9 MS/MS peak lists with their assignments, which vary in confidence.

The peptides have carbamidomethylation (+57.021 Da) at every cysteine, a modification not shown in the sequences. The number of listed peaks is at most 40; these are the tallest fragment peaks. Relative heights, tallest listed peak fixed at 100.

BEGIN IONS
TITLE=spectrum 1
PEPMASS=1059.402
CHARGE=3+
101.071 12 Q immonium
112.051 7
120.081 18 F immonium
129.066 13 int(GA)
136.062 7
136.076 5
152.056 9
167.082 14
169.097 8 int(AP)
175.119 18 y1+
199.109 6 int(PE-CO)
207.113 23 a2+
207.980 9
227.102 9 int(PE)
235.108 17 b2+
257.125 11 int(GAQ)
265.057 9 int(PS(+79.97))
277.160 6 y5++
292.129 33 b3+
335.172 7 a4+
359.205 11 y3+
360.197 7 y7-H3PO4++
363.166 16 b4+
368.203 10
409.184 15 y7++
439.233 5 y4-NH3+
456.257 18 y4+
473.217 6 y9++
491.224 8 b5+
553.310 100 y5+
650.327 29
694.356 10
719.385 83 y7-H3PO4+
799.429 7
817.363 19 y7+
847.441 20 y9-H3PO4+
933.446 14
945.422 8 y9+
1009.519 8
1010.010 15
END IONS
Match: SFGAQPES(+79.97)WEDDNNSDDEQGAPS(+79.97)PPPSR
ID confidence: uncertain, 50%
Alternatives: SFGAQPESWEDDNNS(+79.97)DDEQGAPS(+79.97)PPPSR [uncertain, 40%]
Localization is not certain.

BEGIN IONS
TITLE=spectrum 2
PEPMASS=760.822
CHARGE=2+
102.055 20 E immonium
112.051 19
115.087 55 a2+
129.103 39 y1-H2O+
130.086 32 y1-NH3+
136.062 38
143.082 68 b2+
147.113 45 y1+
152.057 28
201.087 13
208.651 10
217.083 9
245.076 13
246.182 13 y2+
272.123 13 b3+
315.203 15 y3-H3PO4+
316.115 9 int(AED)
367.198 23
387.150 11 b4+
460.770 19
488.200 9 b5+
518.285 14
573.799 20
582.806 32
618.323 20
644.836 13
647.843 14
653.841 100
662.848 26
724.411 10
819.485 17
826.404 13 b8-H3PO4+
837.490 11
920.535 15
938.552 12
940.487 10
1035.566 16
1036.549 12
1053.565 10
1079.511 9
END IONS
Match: AAEDTIS(+79.97)RPSS(+79.97)VK
ID confidence: uncertain, 50%
Alternatives: AAEDTIS(+79.97)RPS(+79.97)SVK [uncertain, 40%]
Localization is not certain.

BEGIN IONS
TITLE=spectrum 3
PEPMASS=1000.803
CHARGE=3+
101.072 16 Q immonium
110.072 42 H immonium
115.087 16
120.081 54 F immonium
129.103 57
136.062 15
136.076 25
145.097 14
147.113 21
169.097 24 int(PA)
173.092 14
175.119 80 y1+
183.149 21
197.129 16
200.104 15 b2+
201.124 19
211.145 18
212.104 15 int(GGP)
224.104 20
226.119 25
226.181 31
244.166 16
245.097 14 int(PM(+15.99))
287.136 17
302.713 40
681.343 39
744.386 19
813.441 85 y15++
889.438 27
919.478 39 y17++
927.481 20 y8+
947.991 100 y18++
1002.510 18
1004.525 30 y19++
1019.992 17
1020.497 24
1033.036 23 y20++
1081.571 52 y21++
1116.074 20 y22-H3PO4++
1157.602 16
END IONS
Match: AQNGGPM(+15.99)S(+79.97)PGLGPDGGLAFPRPAFTQAHR
ID confidence: probable, 90%

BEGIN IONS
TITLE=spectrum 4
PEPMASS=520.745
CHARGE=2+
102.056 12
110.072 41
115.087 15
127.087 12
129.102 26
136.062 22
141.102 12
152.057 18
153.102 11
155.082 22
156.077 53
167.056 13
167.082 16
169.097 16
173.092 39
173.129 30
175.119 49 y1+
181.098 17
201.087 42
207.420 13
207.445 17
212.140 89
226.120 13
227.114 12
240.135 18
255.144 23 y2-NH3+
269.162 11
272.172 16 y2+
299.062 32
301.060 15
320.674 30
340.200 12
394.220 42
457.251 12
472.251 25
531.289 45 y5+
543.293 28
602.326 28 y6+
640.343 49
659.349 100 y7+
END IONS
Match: TS(+79.97)LGAGTTPR
ID confidence: probable, 85%
Alternatives: T(+79.97)SLGAGTTPR [outside chance, 15%]
Localization is not certain.

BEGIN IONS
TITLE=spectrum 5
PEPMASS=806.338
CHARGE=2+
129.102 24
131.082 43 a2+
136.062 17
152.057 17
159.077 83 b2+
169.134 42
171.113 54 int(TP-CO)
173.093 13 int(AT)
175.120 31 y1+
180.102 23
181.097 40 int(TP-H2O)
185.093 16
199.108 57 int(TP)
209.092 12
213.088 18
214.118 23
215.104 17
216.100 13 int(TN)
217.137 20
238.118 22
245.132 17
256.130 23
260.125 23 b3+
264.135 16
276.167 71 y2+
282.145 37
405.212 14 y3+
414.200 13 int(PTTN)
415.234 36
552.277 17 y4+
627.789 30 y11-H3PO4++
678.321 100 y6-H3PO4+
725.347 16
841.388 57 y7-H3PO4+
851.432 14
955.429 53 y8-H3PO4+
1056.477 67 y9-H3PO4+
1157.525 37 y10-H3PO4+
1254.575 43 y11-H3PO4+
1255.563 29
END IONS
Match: SATPTTNYGS(+79.97)FETR
ID confidence: secure, 99%

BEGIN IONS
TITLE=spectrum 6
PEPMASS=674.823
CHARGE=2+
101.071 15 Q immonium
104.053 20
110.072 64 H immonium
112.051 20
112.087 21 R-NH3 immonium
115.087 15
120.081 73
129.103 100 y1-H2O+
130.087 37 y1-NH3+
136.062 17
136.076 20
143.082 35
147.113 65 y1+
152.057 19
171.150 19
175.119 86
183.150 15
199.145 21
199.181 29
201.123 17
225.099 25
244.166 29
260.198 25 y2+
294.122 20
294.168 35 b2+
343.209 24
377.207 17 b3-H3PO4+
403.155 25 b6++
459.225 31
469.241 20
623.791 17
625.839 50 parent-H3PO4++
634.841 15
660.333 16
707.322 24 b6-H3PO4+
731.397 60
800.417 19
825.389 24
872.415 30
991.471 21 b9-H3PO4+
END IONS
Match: RHT(+79.97)SQDVANLK
ID confidence: favoured, 65%
Alternatives: RHTS(+79.97)QDVANLK [outside chance, 30%]
Localization is not certain.

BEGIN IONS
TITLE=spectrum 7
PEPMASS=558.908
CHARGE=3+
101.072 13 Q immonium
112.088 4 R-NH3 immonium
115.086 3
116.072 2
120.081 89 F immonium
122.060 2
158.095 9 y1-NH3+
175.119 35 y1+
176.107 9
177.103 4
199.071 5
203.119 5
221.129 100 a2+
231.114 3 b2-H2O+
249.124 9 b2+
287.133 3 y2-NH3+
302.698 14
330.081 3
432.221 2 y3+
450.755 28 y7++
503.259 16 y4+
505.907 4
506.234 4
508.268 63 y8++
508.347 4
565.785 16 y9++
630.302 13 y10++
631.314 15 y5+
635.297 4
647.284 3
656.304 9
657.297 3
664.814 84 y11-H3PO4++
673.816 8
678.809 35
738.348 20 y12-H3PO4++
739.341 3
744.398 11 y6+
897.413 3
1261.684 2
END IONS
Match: TFS(+79.97)EDDRIQAQER
ID confidence: secure, 99%

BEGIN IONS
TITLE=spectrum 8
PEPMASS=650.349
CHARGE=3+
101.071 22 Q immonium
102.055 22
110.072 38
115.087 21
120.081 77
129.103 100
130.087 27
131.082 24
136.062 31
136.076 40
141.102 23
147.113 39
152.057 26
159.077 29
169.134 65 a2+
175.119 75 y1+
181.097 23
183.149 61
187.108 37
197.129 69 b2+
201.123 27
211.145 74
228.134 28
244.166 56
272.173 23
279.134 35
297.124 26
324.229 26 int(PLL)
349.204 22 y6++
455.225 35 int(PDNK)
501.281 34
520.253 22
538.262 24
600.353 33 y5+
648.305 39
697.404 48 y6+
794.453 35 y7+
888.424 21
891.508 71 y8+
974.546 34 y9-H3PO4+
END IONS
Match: VPLLPDNKT(+79.97)PPPPTVQR
ID confidence: probable, 90%

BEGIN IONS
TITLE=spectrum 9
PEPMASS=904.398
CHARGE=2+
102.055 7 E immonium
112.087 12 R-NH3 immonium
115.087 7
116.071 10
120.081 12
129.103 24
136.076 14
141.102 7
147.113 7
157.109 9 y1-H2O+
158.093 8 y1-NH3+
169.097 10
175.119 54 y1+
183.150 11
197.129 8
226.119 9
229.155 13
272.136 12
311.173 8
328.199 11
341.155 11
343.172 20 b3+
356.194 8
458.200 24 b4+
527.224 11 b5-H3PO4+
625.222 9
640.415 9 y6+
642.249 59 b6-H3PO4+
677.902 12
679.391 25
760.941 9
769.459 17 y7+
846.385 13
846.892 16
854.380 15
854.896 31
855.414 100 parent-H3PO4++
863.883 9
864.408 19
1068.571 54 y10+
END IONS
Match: RADDS(+79.97)DPSDELPLAAR
ID confidence: probable, 90%

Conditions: Organism: Neurospora crassa. The study asks how Neurospora crassa changes protein phosphorylation in the first minutes after sensing plant cell wall-related sugars. Sucrose-grown wild-type mycelium was starved briefly, then shifted for 2 min to D-galacturonic acid plus L-rhamnose, D-glucose, D-xylose, cellobiose or glucomannodextrins, or kept for 1 h without carbon, with 4 biological replicates. Global proteome and IMAC-enriched phosphoproteome were measured label-free. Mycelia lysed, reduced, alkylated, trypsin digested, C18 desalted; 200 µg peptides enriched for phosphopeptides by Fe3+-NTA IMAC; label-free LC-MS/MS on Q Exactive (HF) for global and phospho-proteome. The peptides come from proteins digested with trypsin.